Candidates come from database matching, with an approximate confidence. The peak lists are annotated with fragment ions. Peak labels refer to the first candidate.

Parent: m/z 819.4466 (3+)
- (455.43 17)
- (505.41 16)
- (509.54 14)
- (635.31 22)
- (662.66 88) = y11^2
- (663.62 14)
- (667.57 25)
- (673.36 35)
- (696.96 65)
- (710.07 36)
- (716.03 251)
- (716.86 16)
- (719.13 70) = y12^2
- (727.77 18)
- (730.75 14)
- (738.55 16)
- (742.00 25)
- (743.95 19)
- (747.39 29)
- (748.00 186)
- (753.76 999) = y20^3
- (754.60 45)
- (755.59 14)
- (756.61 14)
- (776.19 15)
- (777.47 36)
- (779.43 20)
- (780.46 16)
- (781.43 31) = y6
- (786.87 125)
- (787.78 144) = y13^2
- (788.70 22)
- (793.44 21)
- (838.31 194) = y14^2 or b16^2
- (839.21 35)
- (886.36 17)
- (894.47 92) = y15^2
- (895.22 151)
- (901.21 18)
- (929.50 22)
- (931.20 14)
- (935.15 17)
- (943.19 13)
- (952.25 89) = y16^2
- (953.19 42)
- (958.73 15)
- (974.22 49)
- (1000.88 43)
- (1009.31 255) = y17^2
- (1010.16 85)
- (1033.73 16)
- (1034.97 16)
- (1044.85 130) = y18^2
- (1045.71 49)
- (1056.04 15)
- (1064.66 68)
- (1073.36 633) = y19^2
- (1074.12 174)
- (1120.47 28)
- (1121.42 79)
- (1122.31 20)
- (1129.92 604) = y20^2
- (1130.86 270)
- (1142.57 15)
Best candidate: VVIGANDLTHLGQEVEVHTIRR, firm
Elemental formula: C106H178N34O33 | Theoretical neutral mass: 2455.3296 Da | Precursor mass error: -4.7 ppm | Intensity explained: 58% | Bond coverage: 10 of 21 | Observed mass: 2455.318 Da

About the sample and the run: Sample source (organism): Gallus gallus. Sample details: material: spermatozoa. The protease used was trypsin. The experiment used LTQ Orbitrap Velos as its mass spectrometer. Fragments were measured at unit resolution, so match them within 0.5 m/z.